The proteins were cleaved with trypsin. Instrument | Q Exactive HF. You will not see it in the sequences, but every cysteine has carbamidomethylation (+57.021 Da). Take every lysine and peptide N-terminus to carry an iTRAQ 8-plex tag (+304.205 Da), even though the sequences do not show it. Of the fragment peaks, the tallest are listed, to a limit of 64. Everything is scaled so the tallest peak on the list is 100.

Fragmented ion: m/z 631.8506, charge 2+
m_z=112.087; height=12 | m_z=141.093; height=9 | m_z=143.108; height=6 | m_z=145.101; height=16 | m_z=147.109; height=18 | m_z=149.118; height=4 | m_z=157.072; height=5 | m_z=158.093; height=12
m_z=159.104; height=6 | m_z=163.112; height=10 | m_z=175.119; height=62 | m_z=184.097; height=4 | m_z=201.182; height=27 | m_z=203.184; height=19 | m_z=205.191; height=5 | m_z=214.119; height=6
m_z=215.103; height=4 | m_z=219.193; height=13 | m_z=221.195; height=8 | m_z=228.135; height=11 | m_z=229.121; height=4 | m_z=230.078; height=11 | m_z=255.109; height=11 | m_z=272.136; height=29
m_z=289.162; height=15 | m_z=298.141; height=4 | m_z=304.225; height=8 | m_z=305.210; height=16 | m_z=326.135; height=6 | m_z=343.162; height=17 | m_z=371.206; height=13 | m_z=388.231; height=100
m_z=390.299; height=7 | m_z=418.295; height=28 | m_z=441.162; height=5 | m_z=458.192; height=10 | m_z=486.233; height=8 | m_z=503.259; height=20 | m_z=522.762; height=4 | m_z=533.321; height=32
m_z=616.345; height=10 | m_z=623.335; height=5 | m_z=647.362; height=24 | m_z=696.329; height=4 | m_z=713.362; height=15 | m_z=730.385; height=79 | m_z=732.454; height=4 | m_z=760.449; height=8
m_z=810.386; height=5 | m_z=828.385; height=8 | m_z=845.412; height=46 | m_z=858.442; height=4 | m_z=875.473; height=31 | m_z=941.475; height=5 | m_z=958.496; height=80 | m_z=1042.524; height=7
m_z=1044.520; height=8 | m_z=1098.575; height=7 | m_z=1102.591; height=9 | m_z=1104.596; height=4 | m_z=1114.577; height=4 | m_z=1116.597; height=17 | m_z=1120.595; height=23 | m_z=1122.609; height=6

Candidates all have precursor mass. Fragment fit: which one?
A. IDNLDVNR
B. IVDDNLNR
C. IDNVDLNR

A. Matched ions (b and y): 12 for A, 4 for B and 8 for C.

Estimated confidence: 99%
Ions assigned:
388.231 → y3
730.385 → y6
175.119 → y1
845.412 → y7
533.321 → b2
875.473 → b5
272.136 → y2-NH3
418.295 → b1
647.362 → b3
503.259 → y4
343.162 → int DNL
713.362 → y6-NH3
289.162 → y2
371.206 → y3-NH3
112.087 → Imm-R-NH3
158.093 → y1-NH3
230.078 → int DN
228.135 → int NL
616.345 → y5
458.192 → int DNLD
828.385 → y7-NH3
486.233 → y4-NH3
760.449 → b4
390.299 → a1
214.119 → int VN
623.335 → p-NH3²⁺
215.103 → int DV
858.442 → b5-NH3
732.454 → a4